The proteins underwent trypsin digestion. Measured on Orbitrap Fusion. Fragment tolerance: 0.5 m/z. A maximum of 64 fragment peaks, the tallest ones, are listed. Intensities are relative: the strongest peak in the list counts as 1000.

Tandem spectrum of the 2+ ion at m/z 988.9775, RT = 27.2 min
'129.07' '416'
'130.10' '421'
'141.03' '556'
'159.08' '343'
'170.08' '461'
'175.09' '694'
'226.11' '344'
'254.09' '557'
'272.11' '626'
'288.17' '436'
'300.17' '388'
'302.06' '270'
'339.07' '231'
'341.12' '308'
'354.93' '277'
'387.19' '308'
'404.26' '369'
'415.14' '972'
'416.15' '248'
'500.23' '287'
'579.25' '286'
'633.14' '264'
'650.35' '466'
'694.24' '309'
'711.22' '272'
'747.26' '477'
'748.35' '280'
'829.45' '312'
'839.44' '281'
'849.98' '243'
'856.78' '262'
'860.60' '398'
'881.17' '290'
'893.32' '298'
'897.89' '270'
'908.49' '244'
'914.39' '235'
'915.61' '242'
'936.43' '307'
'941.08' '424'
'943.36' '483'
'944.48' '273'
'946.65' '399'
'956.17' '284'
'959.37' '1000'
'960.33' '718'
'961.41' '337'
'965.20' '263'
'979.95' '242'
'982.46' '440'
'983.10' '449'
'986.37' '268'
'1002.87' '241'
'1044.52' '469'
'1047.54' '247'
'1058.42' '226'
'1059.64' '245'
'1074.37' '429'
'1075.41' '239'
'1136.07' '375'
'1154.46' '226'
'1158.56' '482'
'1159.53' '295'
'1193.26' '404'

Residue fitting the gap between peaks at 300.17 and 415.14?
That is a gap of 114.97, so it matches aspartate (D) (residue mass 115.03).

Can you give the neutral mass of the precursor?
1975.940 Da, calculated as (m/z − 1.00728) × 2.

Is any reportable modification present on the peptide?
No reportable modification.

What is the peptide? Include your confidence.
IWDMSDANTNSNQLVLR
Probability correct: 0.99

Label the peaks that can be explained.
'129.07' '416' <?>
'130.10' '421' <?>
'141.03' '556' <?>
'159.08' '343' <immonium W>
'170.08' '461' <?>
'175.09' '694' <y1>
'226.11' '344' <?>
'254.09' '557' <?>
'272.11' '626' <a2>
'288.17' '436' <y2>
'300.17' '388' <b2>
'302.06' '270' <?>
'339.07' '231' <?>
'341.12' '308' <?>
'354.93' '277' <?>
'387.19' '308' <y3 or a3>
'404.26' '369' <?>
'415.14' '972' <b3>
'416.15' '248' <b3+i>
'500.23' '287' <y4>
'579.25' '286' <?>
'633.14' '264' <b5>
'650.35' '466' <?>
'694.24' '309' <?>
'711.22' '272' <?>
'747.26' '477' <?>
'748.35' '280' <?>
'829.45' '312' <y7>
'839.44' '281' <y15^2>
'849.98' '243' <?>
'856.78' '262' <?>
'860.60' '398' <?>
'881.17' '290' <?>
'893.32' '298' <?>
'897.89' '270' <?>
'908.49' '244' <?>
'914.39' '235' <?>
'915.61' '242' <?>
'936.43' '307' <?>
'941.08' '424' <?>
'943.36' '483' <y8>
'944.48' '273' <y8+i>
'946.65' '399' <?>
'956.17' '284' <?>
'959.37' '1000' <?>
'960.33' '718' <?>
'961.41' '337' <?>
'965.20' '263' <?>
'979.95' '242' <precursor-H2O^2>
'982.46' '440' <?>
'983.10' '449' <?>
'986.37' '268' <?>
'1002.87' '241' <?>
'1044.52' '469' <y9>
'1047.54' '247' <?>
'1058.42' '226' <?>
'1059.64' '245' <?>
'1074.37' '429' <?>
'1075.41' '239' <?>
'1136.07' '375' <?>
'1154.46' '226' <?>
'1158.56' '482' <y10>
'1159.53' '295' <y10+i>
'1193.26' '404' <?>

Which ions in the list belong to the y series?
y1, y2, y4, y7, y8, y9, y10 and y15.

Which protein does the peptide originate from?
F-box-like/WD repeat-containing protein ebi (ebi, Q95RJ9, Drosophila melanogaster), residues 381 to 397.

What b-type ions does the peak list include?
b2, b3 and b5.

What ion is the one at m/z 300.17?
That peak, m/z 300.17, is b2: the first 2 residues (IW), charge 1+.